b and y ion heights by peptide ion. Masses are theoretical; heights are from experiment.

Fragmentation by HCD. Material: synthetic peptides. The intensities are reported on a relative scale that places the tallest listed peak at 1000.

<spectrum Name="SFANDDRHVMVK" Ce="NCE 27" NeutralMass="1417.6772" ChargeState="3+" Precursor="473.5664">
<mz_values>147.11 235.11 246.18 306.14 377.22 385.23 442.74 472.20 476.29 500.26 521.74 557.28 587.26 592.80 666.33</mz_values>
<intensity_values>50 110 40 10 30 20 70 10 10 20 20 130 20 1000 100</intensity_values>
<assignment>"y1" "b2" "y2" "b3" "y3" "y6++" "y7++" "b8++" "y4" "y8++" "b9++" "y9++" "b10++" "y10++" "y11++"</assignment>
</spectrum>

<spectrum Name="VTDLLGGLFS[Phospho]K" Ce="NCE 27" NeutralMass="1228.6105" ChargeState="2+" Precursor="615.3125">
<mz_values>147.11 201.12 314.11 316.15 429.23 461.18 542.32 565.78 574.26 599.34 631.29 688.31 801.39 914.47 1029.50 1130.55</mz_values>
<intensity_values>20 460 80 480 360 40 190 80 30 40 150 1000 590 180 610 230</intensity_values>
<assignment>"y1" "b2" "y2" "b3" "b4" "y3" "b5" "y10++" "y4" "b6" "y5" "y6" "y7" "y8" "y9" "y10"</assignment>
</spectrum>

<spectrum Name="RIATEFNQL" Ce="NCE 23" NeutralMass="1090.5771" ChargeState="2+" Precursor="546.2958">
<mz_values>132.10 260.16 270.19 341.23 359.70 374.20 416.72 442.28 480.75 521.27 571.32 718.39 751.36 832.43 960.49</mz_values>
<intensity_values>110 230 70 230 100 90 410 160 700 60 1000 900 30 800 370</intensity_values>
<assignment>"y1" "y2" "b2" "b3" "b6++" "y3" "b7++" "b4" "b8++" "y4" "b5" "b6" "y6" "b7" "b8"</assignment>
</spectrum>

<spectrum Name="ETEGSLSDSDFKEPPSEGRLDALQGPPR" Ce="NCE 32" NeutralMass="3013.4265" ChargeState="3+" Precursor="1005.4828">
<mz_values>231.10 369.22 426.25 504.19 590.33 617.28 654.85 698.37 738.43 746.90 795.42 853.45 859.94 923.99 966.54 997.53 1021.40 1055.04 1098.56 1156.07 1199.59 1256.13 1299.64 1328.15 1392.68 1425.60</mz_values>
<intensity_values>40 10 20 20 90 10 10 20 120 60 1000 20 150 80 10 220 10 50 140 70 200 70 30 50 20 40</intensity_values>
<assignment>"b2" "y3" "y4" "b5" "y11++" "b6" "y12++" "y13++" "y7" "y14++" "y15++" "y8" "y16++" "y17++" "y9" "y18++" "b10" "y19++" "y20++" "y21++" "y22++" "y23++" "y24++" "y25++" "y26++" "b13"</assignment>
</spectrum>